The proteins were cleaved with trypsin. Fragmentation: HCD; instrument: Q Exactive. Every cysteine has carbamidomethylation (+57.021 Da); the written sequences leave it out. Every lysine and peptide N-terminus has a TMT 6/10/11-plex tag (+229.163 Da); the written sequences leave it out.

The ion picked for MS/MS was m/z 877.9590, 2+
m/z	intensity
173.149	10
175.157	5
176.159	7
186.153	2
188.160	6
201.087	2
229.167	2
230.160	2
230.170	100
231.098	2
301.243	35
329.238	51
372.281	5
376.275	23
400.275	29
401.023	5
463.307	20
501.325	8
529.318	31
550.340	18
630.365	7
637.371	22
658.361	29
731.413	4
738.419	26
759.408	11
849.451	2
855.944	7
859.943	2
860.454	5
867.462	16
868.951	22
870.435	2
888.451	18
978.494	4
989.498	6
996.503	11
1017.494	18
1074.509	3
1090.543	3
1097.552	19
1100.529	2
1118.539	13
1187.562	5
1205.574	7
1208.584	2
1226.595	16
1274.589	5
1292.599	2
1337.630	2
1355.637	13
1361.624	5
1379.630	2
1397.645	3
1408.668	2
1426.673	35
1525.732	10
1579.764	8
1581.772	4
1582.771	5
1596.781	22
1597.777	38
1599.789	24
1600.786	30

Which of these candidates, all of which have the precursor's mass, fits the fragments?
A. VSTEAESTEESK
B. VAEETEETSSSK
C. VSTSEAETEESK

It is B, VAEETEETSSSK. Matched b and y ions by option: 6 for A, 22 for B and 6 for C.

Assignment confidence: 99%
Assignments:
mz,ion
201.087,int(AE)
230.170,intact tag
231.098,int(ET)
301.243,a1
329.238,b1
372.281,a2
376.275,y1
400.275,b2
463.307,y2
501.325,a3
529.318,b3
550.340,y3
630.365,a4
637.371,y4
658.361,b4
731.413,a5
738.419,y5
759.408,b5
849.451,y6-H2O
860.454,a6
867.462,y6
868.951,p-H2O++
870.435,b6-H2O
888.451,b6
978.494,y7-H2O
989.498,a7
996.503,y7
1017.494,b7
1090.543,a8
1097.552,y8
1100.529,b8-H2O
1118.539,b8
1187.562,b9-H2O
1205.574,b9
1208.584,y9-H2O
1226.595,y9
1274.589,b10-H2O
1292.599,b10
1337.630,y10-H2O
1355.637,y10
1361.624,b11-H2O
1379.630,b11
1408.668,y11-H2O
1426.673,y11